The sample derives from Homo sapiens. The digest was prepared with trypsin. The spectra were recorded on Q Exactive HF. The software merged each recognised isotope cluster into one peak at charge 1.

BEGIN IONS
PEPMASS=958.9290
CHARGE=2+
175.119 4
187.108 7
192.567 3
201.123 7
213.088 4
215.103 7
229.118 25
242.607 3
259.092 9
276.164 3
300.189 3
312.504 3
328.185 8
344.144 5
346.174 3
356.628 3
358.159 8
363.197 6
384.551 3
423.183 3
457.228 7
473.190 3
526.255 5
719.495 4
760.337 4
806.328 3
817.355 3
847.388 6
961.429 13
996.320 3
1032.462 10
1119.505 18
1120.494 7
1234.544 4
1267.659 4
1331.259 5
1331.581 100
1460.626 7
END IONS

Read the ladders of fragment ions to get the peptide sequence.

The neutral mass is 1915.843 Da for the 2+ precursor at m/z 958.9290.

Stepping through the y ions from the C-terminus, beginning from water plus a proton (19.018):
y1 175.119: +156.101 = R
y2 276.164: +101.045 = T
y3 363.197: +87.033 = S
y4 526.255: +163.058 = Y
y? 847.388: +321.133 = a gap that this step does not resolve
y? 961.429: +114.041 = N
y? 1032.462: +71.033 = A
y? 1119.505: +87.043 = S
y? 1234.544: +115.039 = D
y? 1331.581: +97.037 = P
y? 1460.626: +129.045 = E
Spacing between the final y ion and MH+: 456.22 = a gap that this step does not resolve

b-ion series, N-terminus onward, starting at 1.007 (a proton):
b2 229.118: +228.111 = possibly D + L/I, or E + V, or M + P (order not shown)
b3 328.185: +99.067 = V
b4 457.228: +129.043 = E

That gives [228.111 Da]VEEPDSAN[321.133 Da]YSTR; these steps do not settle the rest.

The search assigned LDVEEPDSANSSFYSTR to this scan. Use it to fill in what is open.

228.111 Da is LD, whose residues add up to 228.111.
321.133 Da is SSF, whose residues add up to 321.132.
Calculated mass 1915.844 Da; observed 1915.843 Da.

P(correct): 0.99
Annotated peaks: y(1) at 175.12, y(2) at 276.16, y(3) at 363.20, y(4) at 526.26, y(7) at 847.39, y(8) at 961.43, y(9) at 1032.46, y(10) at 1119.51, y(11) at 1234.54, y(12) at 1331.58, y(13) at 1460.63, b(2) at 229.12, b(3) at 328.19, b(4) at 457.23, y(3)-NH3 at 346.17, a(2) at 201.12, a(3) at 300.19, int DV-CO at 187.11, int PD at 213.09, int DV at 215.10, int EE at 259.09, int DVE at 344.14, int VEE at 358.16